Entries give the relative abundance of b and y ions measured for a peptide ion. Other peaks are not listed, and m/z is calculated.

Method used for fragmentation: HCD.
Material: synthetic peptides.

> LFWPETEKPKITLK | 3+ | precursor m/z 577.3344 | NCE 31
[
- 642.382: 1000 [y11++]
- 735.422: 480 [y12++]
- 261.160: 166 [b2]
- 147.113: 108 [y1]
- 699.476: 101 [y6]
- 808.956: 67 [y13++]
- 593.856: 59 [y10++]
- 1057.662: 45 [y9]
- 1283.757: 43 [y11]
- 361.245: 41 [y3]
- 260.197: 37 [y2]
- 827.571: 32 [y7]
- 1186.704: 25 [y10]
- 447.239: 24 [b3]
- 685.379: 20 [b11++]
- 956.614: 19 [y8]
- 474.329: 15 [y4]
- 350.242: 8 [y6++]
- 544.292: 7 [b4]
]

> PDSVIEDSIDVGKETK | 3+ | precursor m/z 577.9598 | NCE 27
[
- 667.346: 1000 [y12++]
- 760.396: 904 [y14++]
- 817.910: 758 [y15++]
- 776.415: 711 [y7]
- 213.087: 562 [b2]
- 562.320: 445 [y5]
- 147.113: 408 [y1]
- 661.388: 406 [y6]
- 248.160: 337 [y2]
- 512.271: 325 [b5]
- 488.769: 307 [y9++]
- 546.283: 304 [y10++]
- 399.187: 289 [b4]
- 610.804: 269 [y11++]
- 445.253: 263 [y8++]
- 716.880: 257 [y13++]
- 843.373: 254 [b8]
- 756.341: 250 [b7]
- 889.499: 209 [y8]
- 1071.484: 209 [b10]
- 300.119: 202 [b3]
- 1220.600: 161 [y11]
- 388.711: 140 [y7++]
- 331.198: 132 [y6++]
- 742.859: 127 [b14++]
- 678.338: 110 [b13++]
]

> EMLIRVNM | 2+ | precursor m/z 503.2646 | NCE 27
[
- 745.439: 1000 [y6]
- 632.355: 768 [y5]
- 519.271: 719 [y4]
- 150.058: 263 [y1]
- 261.090: 250 [b2]
- 264.101: 139 [y2]
- 363.170: 110 [y3]
- 373.223: 82 [y6++]
- 856.471: 71 [b7]
- 374.174: 69 [b3]
- 876.479: 52 [y7]
- 643.360: 46 [b5]
- 742.428: 43 [b6]
- 438.743: 29 [y7++]
]

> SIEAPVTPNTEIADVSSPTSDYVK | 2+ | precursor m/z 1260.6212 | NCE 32
[
- 1822.870: 1000 [y17]
- 809.404: 944 [y7]
- 983.468: 889 [y9]
- 330.166: 867 [b3]
- 201.123: 796 [b2]
- 1268.600: 664 [y12]
- 1082.536: 534 [y10]
- 1060.523: 495 [y20++]
- 896.436: 491 [y8]
- 401.203: 428 [b4]
- 1197.563: 421 [y11]
- 911.939: 365 [y17++]
- 1381.685: 318 [y13]
- 698.372: 308 [b7]
- 498.256: 261 [b5]
- 962.463: 247 [y18++]
- 409.245: 188 [y3]
- 611.304: 156 [y5]
- 1510.727: 152 [y14]
- 1923.918: 150 [y18]
- 597.324: 147 [b6]
- 1096.042: 131 [y21++]
- 1611.775: 131 [y15]
- 147.113: 108 [y1]
- 524.271: 105 [y4]
- 246.181: 89 [y2]
- 712.351: 53 [y6]
- 1725.818: 46 [y16]
- 1010.515: 36 [b10]
- 1252.642: 27 [b12]
- 1139.558: 21 [b11]
- 1711.839: 15 [b17]
]

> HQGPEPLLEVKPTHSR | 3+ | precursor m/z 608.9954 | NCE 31
[
- 597.310: 1000 [y5]
- 175.119: 317 [y1]
- 638.872: 266 [y11++]
- 780.431: 261 [y14++]
- 725.405: 248 [y6]
- 759.378: 247 [b7]
- 266.125: 241 [b2]
- 1001.505: 201 [b9]
- 549.242: 195 [b5]
- 824.474: 166 [y7]
- 953.516: 141 [y8]
- 363.206: 101 [y6++]
- 380.193: 74 [b7++]
- 1100.573: 70 [b10]
- 412.741: 64 [y7++]
- 501.256: 62 [b9++]
- 844.460: 59 [y15++]
- 323.651: 54 [b6++]
- 1276.737: 50 [y11]
- 500.258: 49 [y4]
- 1066.600: 47 [y9]
- 477.262: 47 [y8++]
- 872.462: 47 [b8]
- 323.146: 41 [b3]
- 533.804: 38 [y9++]
]

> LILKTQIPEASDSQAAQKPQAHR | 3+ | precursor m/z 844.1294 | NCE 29
[
- 860.922: 1000 [y16++]
- 608.326: 376 [y5]
- 1032.017: 314 [y19++]
- 810.545: 293 [b7]
- 227.175: 265 [b2]
- 917.464: 236 [y17++]
- 1096.064: 164 [y20++]
- 175.119: 145 [y1]
- 697.461: 138 [b6]
- 611.326: 131 [y11++]
- 747.874: 113 [y14++]
- 1152.606: 111 [y21++]
- 935.517: 109 [y8]
- 736.421: 98 [y6]
]

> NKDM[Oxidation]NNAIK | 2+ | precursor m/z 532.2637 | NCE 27
[
- 821.382: 1000 [y7]
- 147.113: 545 [y1]
- 475.242: 407 [y8++]
- 917.415: 266 [b8]
- 804.331: 259 [b7]
- 706.355: 213 [y6]
- 260.197: 202 [y2]
- 243.145: 194 [b2]
- 402.669: 188 [b7++]
- 358.172: 145 [b3]
- 367.150: 62 [b6++]
- 559.320: 57 [y5]
- 445.277: 45 [y4]
- 331.234: 39 [y3]
- 733.293: 28 [b6]
]

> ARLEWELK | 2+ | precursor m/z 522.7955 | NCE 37
[
- 785.394: 1000 [b6]
- 147.113: 418 [y1]
- 656.352: 375 [b5]
- 470.272: 347 [b4]
- 260.197: 261 [y2]
- 898.478: 105 [b7]
- 228.146: 60 [b2]
- 575.319: 33 [y4]
- 328.679: 28 [b5++]
- 817.445: 25 [y6]
- 341.230: 23 [b3]
- 393.201: 17 [b6++]
- 389.239: 15 [y3]
- 704.361: 13 [y5]
]

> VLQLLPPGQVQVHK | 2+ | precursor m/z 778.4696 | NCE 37
[
- 989.553: 1000 [y9]
- 341.218: 680 [b3]
- 213.160: 230 [b2]
- 892.500: 188 [y8]
- 147.113: 178 [y1]
- 454.302: 145 [b4]
- 284.172: 131 [y2]
- 795.447: 99 [y7]
- 383.240: 77 [y3]
- 1102.637: 71 [y10]
- 495.280: 65 [y9++]
- 446.754: 61 [y8++]
- 610.367: 48 [y5]
]

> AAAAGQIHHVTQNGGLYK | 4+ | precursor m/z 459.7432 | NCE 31
[
- 143.081: 1000 [b2]
- 776.405: 584 [y14++]
- 811.924: 331 [y15++]
- 147.113: 294 [y1]
- 537.303: 271 [y5]
- 310.176: 267 [y2]
- 541.618: 246 [y15+++]
- 651.346: 241 [y6]
- 627.323: 225 [y11++]
- 565.297: 203 [y16+++]
- 517.939: 173 [y14+++]
- 880.452: 161 [y8]
- 214.119: 141 [b3]
- 683.865: 129 [y12++]
- 480.282: 101 [y4]
- 1116.580: 99 [y10]
- 779.405: 96 [y7]
- 979.521: 85 [y9]
- 747.894: 48 [y13++]
- 342.177: 39 [b5]
- 423.260: 37 [y3]
- 847.442: 36 [y16++]
- 478.757: 35 [b10++]
- 593.310: 35 [b12++]
- 1253.639: 31 [y11]
- 285.156: 30 [b4]
- 529.281: 30 [b11++]
- 588.976: 27 [y17+++]
- 707.353: 27 [b15++]
- 390.206: 24 [y7++]
]

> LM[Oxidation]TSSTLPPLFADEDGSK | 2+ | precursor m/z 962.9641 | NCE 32
[
- 1175.558: 1000 [y11]
- 261.127: 137 [b2]
- 1078.505: 108 [y10]
- 868.368: 96 [y8]
- 362.174: 76 [b3]
- 1288.642: 73 [y12]
- 721.300: 71 [y7]
- 535.236: 46 [y5]
- 650.263: 45 [y6]
- 449.206: 43 [b4]
- 588.283: 43 [y11++]
- 1389.690: 40 [y13]
- 1664.801: 39 [y16]
- 981.452: 36 [y9]
- 291.166: 33 [y3]
- 1476.722: 32 [y14]
- 406.193: 31 [y4]
- 637.286: 17 [b6]
- 1390.692: 16 [b13]
- 1563.754: 15 [y15]
- 147.113: 14 [y1]
- 750.370: 10 [b7]
]

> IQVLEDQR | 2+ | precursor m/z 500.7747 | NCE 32
[
- 759.400: 1000 [y6]
- 303.178: 516 [y2]
- 242.150: 501 [b2]
- 660.331: 455 [y5]
- 547.247: 173 [y4]
- 887.458: 107 [y7]
- 341.218: 96 [b3]
- 418.204: 92 [y3]
- 175.119: 38 [y1]
- 330.669: 25 [y5++]
- 444.233: 8 [y7++]
- 454.302: 3 [b4]
]

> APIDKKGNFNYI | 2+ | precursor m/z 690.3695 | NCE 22
[
- 624.822: 1000 [b11++]
- 654.851: 409 [y11++]
- 543.291: 211 [b10++]
- 397.208: 174 [b4]
- 169.097: 131 [b2]
- 295.165: 125 [y2]
- 983.531: 108 [y8]
- 606.325: 102 [y10++]
- 1098.558: 93 [y9]
- 282.181: 63 [b3]
- 855.436: 57 [y7]
- 1211.642: 56 [y10]
- 653.398: 54 [b6]
- 971.531: 53 [b9]
- 1085.574: 51 [b10]
- 525.303: 44 [b5]
- 824.462: 37 [b8]
- 549.783: 26 [y9++]
- 727.341: 26 [y6]
- 409.208: 25 [y3]
- 486.269: 19 [b9++]
- 556.277: 15 [y4]
- 492.269: 9 [y8++]
- 132.102: 8 [y1]
]